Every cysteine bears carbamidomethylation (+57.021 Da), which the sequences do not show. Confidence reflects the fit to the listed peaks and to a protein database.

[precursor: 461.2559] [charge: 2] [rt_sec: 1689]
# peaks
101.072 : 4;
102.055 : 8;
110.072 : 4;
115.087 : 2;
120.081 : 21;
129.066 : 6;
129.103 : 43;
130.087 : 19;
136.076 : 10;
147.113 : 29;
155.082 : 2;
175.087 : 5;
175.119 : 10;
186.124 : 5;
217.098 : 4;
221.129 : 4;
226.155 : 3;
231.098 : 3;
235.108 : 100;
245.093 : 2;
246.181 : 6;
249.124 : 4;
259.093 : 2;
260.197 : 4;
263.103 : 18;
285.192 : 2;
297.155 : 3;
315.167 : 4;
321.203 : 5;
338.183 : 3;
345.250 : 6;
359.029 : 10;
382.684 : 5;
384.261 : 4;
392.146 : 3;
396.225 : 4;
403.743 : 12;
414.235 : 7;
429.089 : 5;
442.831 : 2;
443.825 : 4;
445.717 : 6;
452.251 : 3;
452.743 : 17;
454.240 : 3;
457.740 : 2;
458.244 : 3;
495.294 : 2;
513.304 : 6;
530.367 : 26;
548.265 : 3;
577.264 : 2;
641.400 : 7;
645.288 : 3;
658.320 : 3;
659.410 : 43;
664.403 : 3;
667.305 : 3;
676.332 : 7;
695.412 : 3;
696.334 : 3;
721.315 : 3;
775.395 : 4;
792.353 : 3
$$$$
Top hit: DFEGKVVK
Match probability: 99%
Modified residues: none | Formula: C42H68N10O13 | Precursor mass error: +0.6 ppm | Intensity explained: 74% | Source protein: DNA-directed RNA polymerase I subunit RPA12 (POLR1H, Q9P1U0) | Position in protein: 49-56 | Taxon: Homo sapiens | Measured neutral mass: 920.497 Da | Order taken from the database: G4-K5
Interpreted peaks:
  147.113 y1
  246.181 y2
  345.250 y3
  530.367 y5
  659.410 y6
  403.743 y7++
  263.103 b2
  392.146 b3
  577.264 b5
  676.332 b6
  775.395 b7
  129.103 y1-H2O
  130.087 y1-NH3
  641.400 y6-H2O
  321.203 y6-H2O++
  245.093 b2-H2O
  658.320 b6-H2O
  235.108 a2
  452.251 prec-H2O++
  452.743 prec-NH3++
  186.124 int(GK)
  285.192 int(GKV)
  297.155 int(EGK-H2O)
  315.167 int(EGK)
  384.261 int(GKVV)
  414.235 int(EGKV)
  102.055 Imm-E
  120.081 Imm-F

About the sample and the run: Sample from Homo sapiens. Sample conditions: strain: K562; material: nuclear fraction; extract: total protein; method: nanoLC-MS/MS Q Exactive Plus, data-dependent. Protease for the digest: trypsin. Fragmentation type: HCD.